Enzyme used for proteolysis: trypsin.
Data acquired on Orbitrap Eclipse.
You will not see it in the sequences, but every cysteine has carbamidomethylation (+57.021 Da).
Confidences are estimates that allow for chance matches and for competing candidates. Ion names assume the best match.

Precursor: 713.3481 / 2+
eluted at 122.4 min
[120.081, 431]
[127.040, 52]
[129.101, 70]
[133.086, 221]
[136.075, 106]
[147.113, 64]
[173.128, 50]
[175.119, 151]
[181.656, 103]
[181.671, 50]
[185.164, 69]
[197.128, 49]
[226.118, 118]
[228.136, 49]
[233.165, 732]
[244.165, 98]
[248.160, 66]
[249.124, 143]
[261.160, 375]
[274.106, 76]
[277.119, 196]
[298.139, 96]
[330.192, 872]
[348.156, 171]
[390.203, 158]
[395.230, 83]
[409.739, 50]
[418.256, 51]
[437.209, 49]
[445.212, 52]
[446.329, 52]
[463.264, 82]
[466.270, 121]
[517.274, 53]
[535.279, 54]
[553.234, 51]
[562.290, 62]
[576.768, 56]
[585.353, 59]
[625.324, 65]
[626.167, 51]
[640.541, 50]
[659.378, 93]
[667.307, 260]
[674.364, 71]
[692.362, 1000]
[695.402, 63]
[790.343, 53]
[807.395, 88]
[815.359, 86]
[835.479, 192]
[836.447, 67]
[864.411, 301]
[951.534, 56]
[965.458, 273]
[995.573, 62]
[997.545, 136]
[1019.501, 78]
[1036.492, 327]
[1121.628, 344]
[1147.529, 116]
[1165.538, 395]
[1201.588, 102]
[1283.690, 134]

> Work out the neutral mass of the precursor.
By the relation M = (m/z − 1.00728) × 2, M is 1424.682 Da.

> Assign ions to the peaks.
147.113 [y1+ +K] | 248.160 [y2+ +T] | 395.230 [y3+ +F] | 466.270 [y4+ +A] | 692.362 [y6+ +PE] | 807.395 [y7+ +D] | 864.411 [y8+ +G] | 965.458 [y9+ +T] | 1036.492 [y10+ +A] | 1165.538 [y11+ +E] | 261.160 [b2+ +IF] | 390.203 [b3+ +E] | 562.290 [b5+ +AT] | 129.101 [y1-H2O+] | 1147.529 [y11-H2O+] | 233.165 [a2+] | 249.124 [internal FT] | 274.106 [internal TGD] | 277.119 [internal FE] | 298.139 [internal PEA] | 348.156 [internal FEA] | 445.212 [internal PEAF] | 120.081 [imm. F]

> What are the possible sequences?
IFEATGDPEAFTK, probability 0.99

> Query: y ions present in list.
y1, y2, y3, y4, y6, y7, y8, y9, y10 and y11.